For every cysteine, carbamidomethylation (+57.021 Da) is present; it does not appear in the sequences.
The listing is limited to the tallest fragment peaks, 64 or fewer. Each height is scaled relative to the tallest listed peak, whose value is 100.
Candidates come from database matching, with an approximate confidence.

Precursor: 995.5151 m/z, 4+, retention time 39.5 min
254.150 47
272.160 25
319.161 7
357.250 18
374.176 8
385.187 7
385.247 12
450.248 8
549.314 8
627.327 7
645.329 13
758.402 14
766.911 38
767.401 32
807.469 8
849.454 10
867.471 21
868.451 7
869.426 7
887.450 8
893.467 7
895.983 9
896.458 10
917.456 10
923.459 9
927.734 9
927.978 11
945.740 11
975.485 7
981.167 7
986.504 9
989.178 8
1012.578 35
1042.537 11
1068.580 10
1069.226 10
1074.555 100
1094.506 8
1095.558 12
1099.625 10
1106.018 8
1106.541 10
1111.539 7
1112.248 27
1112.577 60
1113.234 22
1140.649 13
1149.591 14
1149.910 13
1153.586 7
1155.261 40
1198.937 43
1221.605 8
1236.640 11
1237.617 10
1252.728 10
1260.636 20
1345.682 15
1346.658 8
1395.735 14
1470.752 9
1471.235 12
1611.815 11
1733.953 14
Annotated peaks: 254.150 b3-H2O+; 272.160 b3+; 357.250 a4+; 374.176 internal LME; 385.247 b4+; 627.327 b6-H2O+; 645.329 b6+; 758.402 b7+; 766.911 y14++; 917.456 y17++; 927.734 y34++++; 927.978 y34++++ iso1; 986.504 b18-H2O++; 1012.578 y9+; 1074.555 y30+++; 1095.558 y21++; 1112.248 y31+++; 1112.577 y31+++ iso1; 1140.649 y10+; 1155.261 y32+++; 1198.937 y33+++; 1221.605 y23++; 1236.640 y34+++; 1345.682 y25++; 1470.752 y27++
Shortlist:
* LSALMELPAIHIFTHDSIGVGEDGPTHQPVEQLASLR, 0.90
PTMs: none | Molecular formula: C176H280N48O55S | Error: +0.1 ppm | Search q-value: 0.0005 | Order not shown by the fragments: L1-A3, P8-I10, H11-I12, F13-T14, H15-D16, S17-V20, G21-D23, G24-H27, P29-R37

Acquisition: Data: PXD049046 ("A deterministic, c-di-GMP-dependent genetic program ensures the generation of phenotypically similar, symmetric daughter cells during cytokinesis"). The sample was sourced from Myxococcus xanthus. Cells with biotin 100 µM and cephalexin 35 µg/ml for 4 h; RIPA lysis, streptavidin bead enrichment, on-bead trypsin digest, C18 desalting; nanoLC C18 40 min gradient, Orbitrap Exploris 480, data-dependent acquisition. Sample details: material: cells; treatment: biotin 100 µM and cephalexin 35 µg/ml; time: 4 h; medium: 1% CTT liquid medium; extract: streptavidin enrichment of biotinylated proteins, on-bead tryptic digest. The proteins had been digested by trypsin. For these measurements the instrument was Orbitrap Exploris 480 and fragmentation was done by HCD.